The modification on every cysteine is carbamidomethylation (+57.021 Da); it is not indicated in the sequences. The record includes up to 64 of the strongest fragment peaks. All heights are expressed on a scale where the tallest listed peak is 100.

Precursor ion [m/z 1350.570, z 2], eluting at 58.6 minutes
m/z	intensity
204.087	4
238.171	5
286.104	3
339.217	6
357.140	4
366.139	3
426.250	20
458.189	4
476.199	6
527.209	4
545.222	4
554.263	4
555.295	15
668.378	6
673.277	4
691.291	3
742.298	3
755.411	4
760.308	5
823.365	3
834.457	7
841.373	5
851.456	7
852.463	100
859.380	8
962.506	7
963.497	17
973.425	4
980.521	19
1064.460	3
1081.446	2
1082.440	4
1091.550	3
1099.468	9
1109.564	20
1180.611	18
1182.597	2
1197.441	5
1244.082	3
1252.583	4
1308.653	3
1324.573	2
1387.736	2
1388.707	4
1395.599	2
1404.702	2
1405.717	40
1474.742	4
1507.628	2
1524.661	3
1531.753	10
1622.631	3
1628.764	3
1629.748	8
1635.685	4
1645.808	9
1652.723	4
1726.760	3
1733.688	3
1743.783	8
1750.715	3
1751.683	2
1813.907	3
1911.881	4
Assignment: DTSATSQS(ph)VNGS(ph)PQAEQPSLESTSK(+4) - confident
Modified residues: phosphorylation on S8, phosphorylation on S12 and a SILAC label on K25 | Monoisotopic mass: 2699.1150 Da | Intensity explained: 80% | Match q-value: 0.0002 | Protein: Zinc finger C3HC-type protein 1 (ZC3HC1, Q86WB0) | Location: 51-75 | Organism: Homo sapiens | Residues whose order the peaks leave open: D1-T5, S6-Q7, S8-V9, G11-S12, S24-K25
Fragment matches: 238.171 (y2), 339.217 (y3), 426.250 (y4), 555.295 (y5), 668.378 (y6), 755.411 (y7), 852.463 (y8), 980.521 (y9), 1109.564 (y10), 1180.611 (y11), 1308.653 (y12), 1405.717 (y13), 1629.748 (y15), 1743.783 (y16), 476.199 (b5), 691.291 (b7), 834.457 (y8-H2O), 962.506 (y9-H2O), 963.497 (y9-NH3), 1091.550 (y10-H2O), 1474.742 (y14-H3PO4), 1531.753 (y15-H3PO4), 1645.808 (y16-H3PO4), 1726.760 (y16-NH3), 1911.881 (y18-H3PO4), 286.104 (b3-H2O), 357.140 (b4-H2O), 458.189 (b5-H2O), 545.222 (b6-H2O), 673.277 (b7-H2O), 760.308 (b8-H3PO4), 859.380 (b9-H3PO4), 973.425 (b10-H3PO4), 1197.441 (b12-H3PO4), 1622.631 (b16-H3PO4)

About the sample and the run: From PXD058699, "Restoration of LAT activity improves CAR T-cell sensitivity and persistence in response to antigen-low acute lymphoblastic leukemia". Source species: Homo sapiens. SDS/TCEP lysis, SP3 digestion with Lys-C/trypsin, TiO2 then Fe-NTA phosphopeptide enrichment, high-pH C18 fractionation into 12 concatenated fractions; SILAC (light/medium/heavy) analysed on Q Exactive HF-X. Recorded for this sample: strain: Jurkat (CD22BBz CAR clone) co-incubated with NALM6; material: cells; time: 15 min co-incubation; extract: phosphopeptides (TiO2 and Fe-NTA enrichment); fraction: high pH fraction 6. Cleaved with trypsin. Setup: Q Exactive HF-X, HCD.